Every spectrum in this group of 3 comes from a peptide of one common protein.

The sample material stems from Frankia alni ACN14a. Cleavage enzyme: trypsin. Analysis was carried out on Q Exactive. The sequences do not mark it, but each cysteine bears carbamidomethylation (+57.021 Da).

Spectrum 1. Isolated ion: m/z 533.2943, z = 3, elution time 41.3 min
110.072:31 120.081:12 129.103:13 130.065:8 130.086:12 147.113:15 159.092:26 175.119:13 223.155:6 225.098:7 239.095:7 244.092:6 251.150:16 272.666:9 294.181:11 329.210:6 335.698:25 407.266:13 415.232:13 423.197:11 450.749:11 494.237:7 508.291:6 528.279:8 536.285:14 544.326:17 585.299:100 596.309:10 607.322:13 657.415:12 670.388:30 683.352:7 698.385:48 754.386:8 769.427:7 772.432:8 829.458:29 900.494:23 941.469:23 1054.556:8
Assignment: LREEGIAGDIHLFK (confidence 99%)
Ion assignments: 585.299 -> b5; 698.385 -> b6; 110.072 -> imm H; 670.388 -> a6; 829.458 -> y7; 900.494 -> y8; 941.469 -> b9; 544.326 -> y4; 251.150 -> internal IH; 147.113 -> y1; 415.232 -> y7^2; 129.103 -> y1-18; 407.266 -> y3; 657.415 -> y5; 130.086 -> y1-17; 120.081 -> imm F; 294.181 -> y2; 450.749 -> y8^2; 423.197 -> internal GDIH; 596.309 -> b11^2; 272.666 -> y4^2; 528.279 -> b4; 1054.556 -> b10; 772.432 -> y6; 769.427 -> b7; 329.210 -> y5^2; 244.092 -> internal AGD; 223.155 -> internal IH-28

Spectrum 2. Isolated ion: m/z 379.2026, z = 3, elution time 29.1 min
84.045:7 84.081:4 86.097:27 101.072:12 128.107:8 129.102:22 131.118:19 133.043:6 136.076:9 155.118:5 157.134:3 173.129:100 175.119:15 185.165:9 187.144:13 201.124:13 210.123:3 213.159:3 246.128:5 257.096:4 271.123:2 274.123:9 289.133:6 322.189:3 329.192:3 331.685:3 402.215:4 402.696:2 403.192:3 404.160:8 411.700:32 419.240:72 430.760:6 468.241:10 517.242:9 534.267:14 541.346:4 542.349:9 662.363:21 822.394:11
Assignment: TVLCKDPFR (confidence 99%)
Ion assignments: 173.129 -> a2; 419.240 -> y3; 411.700 -> y6^2; 86.097 -> imm L/I; 662.363 -> y5; 175.119 -> y1; 534.267 -> y4; 201.124 -> b2; 822.394 -> y6; 468.241 -> y7^2; 274.123 -> internal LC; 185.165 -> internal VL-28; 517.242 -> y4-17; 404.160 -> internal CKD; 289.133 -> internal CK; 133.043 -> imm C(cam); 246.128 -> internal LC-28; 402.215 -> y3-17; 84.081 -> imm K-17; 322.189 -> y2; 331.685 -> y5^2; 213.159 -> internal VL; 210.123 -> y3^2; 402.696 -> y6-18^2

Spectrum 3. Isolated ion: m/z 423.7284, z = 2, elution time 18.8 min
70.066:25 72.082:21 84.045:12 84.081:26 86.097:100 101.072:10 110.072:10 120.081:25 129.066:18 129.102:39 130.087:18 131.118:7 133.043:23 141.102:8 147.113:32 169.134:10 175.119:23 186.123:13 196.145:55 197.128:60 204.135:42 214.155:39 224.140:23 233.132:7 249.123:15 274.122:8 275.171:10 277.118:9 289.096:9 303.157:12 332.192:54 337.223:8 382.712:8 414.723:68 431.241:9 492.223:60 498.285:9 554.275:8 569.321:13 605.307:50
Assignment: QILCGAGK (confidence 99%)
Ion assignments: 86.097 -> imm L/I; 414.723 -> parent-18^2; 492.223 -> y5; 332.192 -> y4; 605.307 -> y6; 204.135 -> y2; 214.155 -> a2; 129.102 -> y1-18; 147.113 -> y1; 84.081 -> imm K-17; 224.140 -> b2-18; 133.043 -> imm C(cam); 129.066 -> internal GA; 130.087 -> y1-17; 186.123 -> y2-18; 84.045 -> imm Q-17; 303.157 -> y6^2; 101.072 -> a1; 275.171 -> y3; 289.096 -> internal CGA; 274.122 -> internal LC; 337.223 -> b3-18; 554.275 -> b5-18

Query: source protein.
Pup--protein ligase (pafA, Q0RLT2).

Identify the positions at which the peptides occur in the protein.
LREEGIAGDIHLFK (97-110), QILCGAGK (149-156), TVLCKDPFR (431-439).

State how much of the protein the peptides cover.
7% coverage, from 31 of 452 residues.